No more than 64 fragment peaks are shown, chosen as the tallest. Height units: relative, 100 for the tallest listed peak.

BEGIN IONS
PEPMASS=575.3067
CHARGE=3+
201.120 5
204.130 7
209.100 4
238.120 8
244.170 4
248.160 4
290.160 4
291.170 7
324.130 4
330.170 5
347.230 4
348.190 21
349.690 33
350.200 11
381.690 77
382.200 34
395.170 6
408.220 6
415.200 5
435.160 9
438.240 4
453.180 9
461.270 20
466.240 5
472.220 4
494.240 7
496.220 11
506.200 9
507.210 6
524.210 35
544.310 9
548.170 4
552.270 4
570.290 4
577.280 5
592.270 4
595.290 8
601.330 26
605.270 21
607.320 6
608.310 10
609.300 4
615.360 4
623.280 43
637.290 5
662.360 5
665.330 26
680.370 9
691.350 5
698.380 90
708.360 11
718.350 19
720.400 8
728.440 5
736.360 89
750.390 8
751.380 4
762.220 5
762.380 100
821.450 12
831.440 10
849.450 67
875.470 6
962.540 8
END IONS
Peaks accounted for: {"291.170": "y3 +SGK", "348.190": "y4 +G", "461.270": "y5 +L", "608.310": "y6 +M[+15.9949]", "665.330": "y7 +G", "762.380": "y8 +P", "381.690": "y8++", "875.470": "y9 +L", "438.240": "y9++", "453.180": "b4", "524.210": "b5 +A", "623.280": "b6 +V", "736.360": "b7 +L", "849.450": "b8 +L", "962.540": "b9 +L", "544.310": "y6-CH4SO", "601.330": "y7-CH4SO", "435.160": "b4-H2O", "506.200": "b5-H2O", "605.270": "b6-H2O", "718.350": "b7-H2O", "831.440": "b8-H2O", "708.360": "b14-H2O++", "496.220": "a5", "595.290": "a6", "821.450": "a8", "324.130": "int. GEH", "395.170": "int. GEHA", "415.200": "int. LPGM[+15.9949]"}
Candidates:
1. EGEHAVLLLPGM[+15.9949]LGSGK (confidence 0.99)
Elemental formula: C75H126N20O24S
Monoisotopic mass: 1722.8975 Da
Mass error: +0.5 ppm
Explained intensity: 67%
Cleavages seen: 11 of 16
Neutral mass: 1722.898 Da
Peptide ends: one end was not made by the enzyme

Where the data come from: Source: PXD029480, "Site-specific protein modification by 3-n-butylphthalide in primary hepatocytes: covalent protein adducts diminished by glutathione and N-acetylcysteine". The sample comes from Rattus norvegicus. Protease for the digest: trypsin. Spectra were acquired on Q Exactive HF-X.